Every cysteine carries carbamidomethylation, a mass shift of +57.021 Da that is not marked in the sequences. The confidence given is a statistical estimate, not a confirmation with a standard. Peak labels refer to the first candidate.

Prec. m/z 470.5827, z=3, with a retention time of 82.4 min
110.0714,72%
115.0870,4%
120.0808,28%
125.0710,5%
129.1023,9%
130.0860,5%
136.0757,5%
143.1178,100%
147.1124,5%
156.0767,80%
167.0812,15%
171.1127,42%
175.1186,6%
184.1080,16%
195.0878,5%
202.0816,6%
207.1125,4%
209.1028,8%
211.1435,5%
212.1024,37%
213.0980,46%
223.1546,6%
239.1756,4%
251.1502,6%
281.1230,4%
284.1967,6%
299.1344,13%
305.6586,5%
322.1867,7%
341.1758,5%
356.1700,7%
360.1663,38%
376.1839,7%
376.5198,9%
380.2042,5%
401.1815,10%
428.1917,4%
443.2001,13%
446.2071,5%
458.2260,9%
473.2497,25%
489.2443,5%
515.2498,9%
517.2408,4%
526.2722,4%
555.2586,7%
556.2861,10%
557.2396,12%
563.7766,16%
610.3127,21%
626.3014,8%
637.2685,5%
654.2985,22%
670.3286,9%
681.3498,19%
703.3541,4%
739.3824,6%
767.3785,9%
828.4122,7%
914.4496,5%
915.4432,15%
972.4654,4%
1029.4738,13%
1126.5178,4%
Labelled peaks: 156.0767 -> y1 +H, 213.0980 -> y2 +G, 360.1663 -> y3 +F, 473.2497 -> y4 +I, 610.3127 -> y5 +H, 305.6586 -> y5++, 681.3498 -> y6 +A, 341.1758 -> y6++, 828.4122 -> y7 +F, 915.4432 -> y8 +S, 458.2260 -> y8++, 1029.4738 -> y9 +N, 515.2498 -> y9++, 563.7766 -> y10++ +P, 376.1839 -> y10+++, 171.1127 -> b2 +GI, 284.1967 -> b3 +I, 195.0878 -> y2-H2O, 555.2586 -> y10-NH3++, 143.1178 -> a2, 184.1080 -> PN-CO internal, 202.0816 -> NS internal, 209.1028 -> AH internal, 211.1435 -> IP internal, 212.1024 -> PN internal, 223.1546 -> HI-CO internal, 251.1502 -> HI internal, 281.1230 -> PNS-H2O internal, 299.1344 -> PNS internal, 322.1867 -> AHI internal, 356.1700 -> FAH internal, 443.2001 -> SFAH internal, 517.2408 -> PNSFA internal, 654.2985 -> PNSFAH internal, 110.0714 -> immonium H, 120.0808 -> immonium F, 376.5198 -> y10+++ isotope
What it could be:
- GIIPNSFAHIFGH [99%]
Modified residues: none; Calculated mass: 1408.7252 Da; Precursor error: +0.8 ppm; Matched intensity: 81%; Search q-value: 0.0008; Protein: Kinesin-like protein KIF3A (KIF3A, Q9Y496); Protein positions: 121-133

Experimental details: The sample is from Homo sapiens. The sample: strain: VCaP; material: prostate cancer cell line. The peptides result from digestion with trypsin. The instrument was Q Exactive Plus, and the fragmentation method was HCD.